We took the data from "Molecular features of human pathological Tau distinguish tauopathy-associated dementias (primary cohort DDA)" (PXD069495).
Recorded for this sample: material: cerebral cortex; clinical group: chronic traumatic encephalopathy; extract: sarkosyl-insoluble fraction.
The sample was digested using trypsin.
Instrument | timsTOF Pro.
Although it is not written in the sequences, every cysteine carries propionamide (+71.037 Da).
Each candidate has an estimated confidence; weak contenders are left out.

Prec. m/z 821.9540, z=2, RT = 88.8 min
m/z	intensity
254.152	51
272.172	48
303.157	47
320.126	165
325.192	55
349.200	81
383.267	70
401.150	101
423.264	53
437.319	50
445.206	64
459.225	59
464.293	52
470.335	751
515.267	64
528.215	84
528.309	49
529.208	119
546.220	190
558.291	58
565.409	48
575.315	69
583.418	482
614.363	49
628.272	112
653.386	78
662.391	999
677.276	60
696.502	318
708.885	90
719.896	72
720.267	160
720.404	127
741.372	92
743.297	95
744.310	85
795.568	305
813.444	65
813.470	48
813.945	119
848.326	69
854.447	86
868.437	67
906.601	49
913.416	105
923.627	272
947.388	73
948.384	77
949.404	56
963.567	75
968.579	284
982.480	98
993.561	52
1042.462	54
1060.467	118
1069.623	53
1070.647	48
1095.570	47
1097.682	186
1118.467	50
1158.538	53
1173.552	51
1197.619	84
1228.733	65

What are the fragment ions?
320.13  b3
401.15  int. PEC
470.34  y4
515.27  int. CQVI
528.22  b5-H2O
529.21  int. PECQ
546.22  b5
583.42  y5
628.27  int. PECQV
653.39  y11-H2O++
662.39  y11++
696.50  y6
719.90  y12++
720.27  b6
795.57  y7
813.44  p-NH3++
813.95  p-NH3++ iso1
848.33  b7
906.60  y8-NH3
923.63  y8
947.39  b8
948.38  b8 iso1
1042.46  b9-H2O
1060.47  b9
1097.68  y9
1173.55  b10

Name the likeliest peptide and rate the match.
FGDPECQVILPLLK
Est. probability: 99%
Alternative assignments: none

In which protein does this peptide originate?
Trifunctional purine biosynthetic protein adenosine-3 (GART, P22102), residues 293 to 306.

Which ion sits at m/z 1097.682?
The signal at m/z 1097.682 is annotated y9: the last 9 residues (CQVILPLLK), charge 1+.

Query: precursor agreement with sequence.
That is an error of +8.2 ppm, since the calculated m/z is 821.9473.